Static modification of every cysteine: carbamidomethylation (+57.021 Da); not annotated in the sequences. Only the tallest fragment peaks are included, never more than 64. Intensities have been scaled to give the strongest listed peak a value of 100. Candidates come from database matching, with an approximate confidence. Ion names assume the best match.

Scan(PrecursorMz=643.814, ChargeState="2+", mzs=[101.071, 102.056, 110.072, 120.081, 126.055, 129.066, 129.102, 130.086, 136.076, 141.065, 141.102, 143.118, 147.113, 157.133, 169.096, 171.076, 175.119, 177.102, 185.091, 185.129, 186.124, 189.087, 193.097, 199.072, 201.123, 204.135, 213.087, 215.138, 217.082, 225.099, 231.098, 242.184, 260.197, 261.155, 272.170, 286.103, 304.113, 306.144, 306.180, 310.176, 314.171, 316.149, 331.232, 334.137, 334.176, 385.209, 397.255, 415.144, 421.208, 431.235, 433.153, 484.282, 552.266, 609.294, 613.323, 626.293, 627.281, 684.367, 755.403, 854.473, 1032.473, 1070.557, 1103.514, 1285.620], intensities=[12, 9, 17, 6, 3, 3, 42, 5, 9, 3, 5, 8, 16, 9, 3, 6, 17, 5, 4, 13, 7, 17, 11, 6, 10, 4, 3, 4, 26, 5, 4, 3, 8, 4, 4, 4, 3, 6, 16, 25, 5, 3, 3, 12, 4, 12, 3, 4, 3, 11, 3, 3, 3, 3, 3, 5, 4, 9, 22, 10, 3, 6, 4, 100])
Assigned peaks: 102.056: imm E | 110.072: imm H | 129.102: y1-H2O+ | 130.086: y1-NH3+ | 147.113: y1+ | 189.087: a2+ | 199.072: b2-H2O+ | 217.082: b2+ | 242.184: y2-H2O+ | 260.197: y2+ | 286.103: b3-H2O+ | 304.113: b3+ | 316.149: int. SEV | 334.176: y6-NH3++ | 397.255: y3+ | 415.144: b4-H2O+ | 433.153: b4+ | 484.282: y4+ | 613.323: y5+ | 684.367: y6+ | 755.403: y7+ | 854.473: y8+
Best hit: SESEVAAESHLK, 0.99
Elemental formula: C53H87N15O22
Theoretical neutral mass: 1285.6150 Da
Explained intensity: 37%
Backbone bonds with an ion: 10 of 11
From protein: Protein disulfide-isomerase A5 (Pdia5, Q921X9)
Position in protein: 52-63
Taxon: Mus musculus
Neutral mass: 1285.613 Da
Stretches of unproven order: S1-E2

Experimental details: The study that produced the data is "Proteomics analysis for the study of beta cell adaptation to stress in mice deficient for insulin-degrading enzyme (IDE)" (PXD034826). The sample was obtained from Mus musculus. Sample conditions: strain: NOD; material: pancreatic islets. Protease for the digest: trypsin. The data come from timsTOF. Fragments with a clear isotope pattern were recalculated as singly charged ions.